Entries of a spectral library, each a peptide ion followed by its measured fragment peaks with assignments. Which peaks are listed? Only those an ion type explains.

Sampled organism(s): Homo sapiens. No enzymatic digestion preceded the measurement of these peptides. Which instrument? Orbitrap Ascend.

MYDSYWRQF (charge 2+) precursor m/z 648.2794
[120.081, 2837] = immonium F
[136.076, 7759] = immonium Y
[159.091, 601] = immonium W
[166.086, 908] = y1
[267.117, 4609] = a2
[277.118, 644] = y2-NH3
[295.114, 613] = b2
[450.246, 776] = y3
[636.326, 2072] = y4
[886.422, 4246] = y6
[1001.448, 10000] = y7
[1164.508, 2600] = y8
Match probability: 99%

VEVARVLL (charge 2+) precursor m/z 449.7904
[132.102, 1619] = y1
[201.124, 4165] = a2
[229.118, 2532] = b2
[245.186, 491] = y2
[327.214, 482] = internal VAR
[571.393, 2710] = y5
[654.393, 540] = b6
[670.462, 10000] = y6
[767.476, 662] = b7
[799.505, 4685] = y7
Match probability: 98%

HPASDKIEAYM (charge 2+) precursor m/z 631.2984
[110.071, 2620] = immonium H
[136.076, 1870] = immonium Y
[141.102, 261] = internal PA-CO
[150.059, 380] = y1
[169.097, 206] = internal PA
[235.119, 3618] = b2
[243.134, 315] = internal IE
[288.146, 851] = b3-H2O
[313.122, 1548] = y2
[371.157, 310] = internal PASD
[430.717, 285] = b8-H2O++
[490.204, 297] = b5-H2O
[499.251, 408] = internal PASDK
[508.213, 351] = b5
[612.336, 393] = internal PASDKI
[618.300, 367] = b6-H2O
[636.311, 220] = b6
[731.388, 394] = b7-H2O
[749.396, 247] = b7
[860.427, 780] = b8-H2O
[878.433, 999] = b8
[931.464, 1426] = b9-H2O
[949.475, 953] = b9
[956.442, 969] = y8
[1027.477, 1676] = y9
[1084.548, 2001] = a10
[1094.526, 1772] = b10-H2O
[1112.528, 3020] = b10
[1124.529, 5503] = y10
[1261.590, 10000] = prec
Match probability: 99%

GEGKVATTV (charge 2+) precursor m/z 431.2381
[118.086, 2891] = y1
[159.077, 5107] = a2
[175.108, 1232] = internal TT-CO
[185.092, 700] = internal TT-H2O
[186.124, 2488] = internal GK
[187.072, 2266] = b2
[201.124, 1315] = y2-H2O
[203.103, 1180] = internal TT
[219.134, 5513] = y2
[301.178, 649] = y6-NH3++
[354.178, 633] = b4-H2O
[356.229, 1720] = internal GKVA
[372.186, 671] = b4
[453.245, 1262] = b5-H2O
[471.257, 1874] = b5
[524.284, 564] = b6-H2O
[542.293, 3013] = b6
[625.331, 4722] = b7-H2O
[643.342, 4907] = b7
[675.404, 10000] = y7
[716.394, 651] = a8
[726.380, 3479] = b8-H2O
[744.392, 4807] = b8
Match probability: 99%

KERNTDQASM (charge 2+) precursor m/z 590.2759
[150.058, 316] = y1
[237.091, 770] = y2
[428.202, 307] = b7-NH3++
[436.714, 603] = b7++
[507.239, 322] = b9-NH3++
[581.274, 624] = prec-H2O++
[581.765, 647] = prec-NH3++
[744.366, 1208] = b6
[872.426, 494] = b7
[915.464, 688] = a8
[943.463, 3721] = b8
[1030.492, 2349] = b9
[1051.460, 501] = y9
[1179.543, 10000] = prec
Match probability: 99%

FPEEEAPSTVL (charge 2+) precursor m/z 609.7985
[120.081, 1744] = immonium F
[132.102, 796] = y1
[199.107, 326] = internal PE-CO
[227.102, 389] = internal PE
[231.170, 1317] = y2
[356.145, 861] = internal PEE
[485.187, 520] = internal PEEE
[503.211, 327] = b4
[516.301, 294] = y5
[556.224, 1451] = internal PEEEA
[632.257, 828] = b5
[675.295, 693] = a6
[685.282, 419] = b6-H2O
[703.293, 7593] = b6
[800.341, 315] = b7
[869.370, 2483] = b8-H2O
[887.379, 743] = b8
[960.436, 566] = a9
[970.416, 10000] = b9-H2O
[988.426, 4485] = b9
[1069.484, 534] = b10-H2O
[1087.492, 1892] = b10
Match probability: 98%